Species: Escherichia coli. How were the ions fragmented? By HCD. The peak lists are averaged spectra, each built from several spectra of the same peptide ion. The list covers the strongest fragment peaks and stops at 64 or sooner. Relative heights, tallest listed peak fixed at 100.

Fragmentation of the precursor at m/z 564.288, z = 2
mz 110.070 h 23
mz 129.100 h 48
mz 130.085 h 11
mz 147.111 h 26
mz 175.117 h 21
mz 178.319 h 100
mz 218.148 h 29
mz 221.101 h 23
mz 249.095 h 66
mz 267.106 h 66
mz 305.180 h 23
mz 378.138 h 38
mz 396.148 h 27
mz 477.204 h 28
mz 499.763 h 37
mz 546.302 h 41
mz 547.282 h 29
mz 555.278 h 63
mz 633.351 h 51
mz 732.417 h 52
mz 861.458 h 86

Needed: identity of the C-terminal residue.
Lysine (K)

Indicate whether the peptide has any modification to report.
Modifications to report: none.

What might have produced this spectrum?
EHEVSLQSAK [firm]

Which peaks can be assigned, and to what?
{"H immonium": 110.070, "y(1)-18": 129.100, "y(1)-17": 130.085, "y(1)": 147.111, "y(2)": 218.148, "b(2)-18": 249.095, "b(2)": 267.106, "y(3)": 305.180, "b(3)-18": 378.138, "b(3)": 396.148, "b(4)-18": 477.204, "y(9)(2+)": 499.763, "parent-18(2+)": 555.278, "y(6)": 633.351, "y(7)": 732.417, "y(8)": 861.458}